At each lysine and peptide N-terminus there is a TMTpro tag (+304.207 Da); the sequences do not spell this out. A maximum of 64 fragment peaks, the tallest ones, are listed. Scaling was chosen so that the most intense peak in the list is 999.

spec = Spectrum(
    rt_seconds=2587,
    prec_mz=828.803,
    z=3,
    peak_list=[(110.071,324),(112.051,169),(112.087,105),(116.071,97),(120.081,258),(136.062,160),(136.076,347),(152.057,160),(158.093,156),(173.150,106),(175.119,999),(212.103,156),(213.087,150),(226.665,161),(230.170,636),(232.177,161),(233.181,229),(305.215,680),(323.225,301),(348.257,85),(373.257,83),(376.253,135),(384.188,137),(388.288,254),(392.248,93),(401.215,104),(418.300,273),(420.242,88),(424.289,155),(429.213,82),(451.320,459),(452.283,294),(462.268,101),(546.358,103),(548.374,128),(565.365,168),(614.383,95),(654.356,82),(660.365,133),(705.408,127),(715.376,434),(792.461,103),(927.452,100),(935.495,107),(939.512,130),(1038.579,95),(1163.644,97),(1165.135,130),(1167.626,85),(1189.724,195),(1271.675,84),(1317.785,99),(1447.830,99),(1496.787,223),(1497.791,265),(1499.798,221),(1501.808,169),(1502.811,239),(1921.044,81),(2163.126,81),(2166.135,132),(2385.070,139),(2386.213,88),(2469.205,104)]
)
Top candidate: FLGSTEVEQPKGTEVVR - confident, 99%
Modified residues: only the fixed ones; Molecular formula: C98[13C]14H184N24[15N]4O34; Intensity explained: 31%; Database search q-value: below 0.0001; Protein: PTB domain-containing engulfment adapter protein 1 (GULP1, Q9UBP9); Location: 31-47; Species: Homo sapiens; Neutral mass: 2483.387 Da; Order not fixed by the main ion series: G3-E6, P10-K11, G12-E14
Explained peaks: Imm-R-NH3 at 112.087 | Imm-F at 120.081 | y1-NH3+ at 158.093 | y1+ at 175.119 | cleaved tag at 305.215 | y3+ at 373.257 | a1+ at 424.289 | b1+ at 452.283 | b2+ at 565.365 | y6+ at 660.365 | b5-H2O+ at 792.461 | b6+ at 939.512 | b7+ at 1038.579 | b8+ at 1167.626 | y8+ at 1189.724 | y9+ at 1317.785

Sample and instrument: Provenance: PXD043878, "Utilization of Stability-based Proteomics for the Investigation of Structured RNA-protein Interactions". The biological source of the sample is Homo sapiens. The sample: strain: LNCaP; material: nuclear lysate. Proteins were proteolysed with trypsin. Spectra were acquired by HCD fragmentation; the instrument was Orbitrap Exploris 480.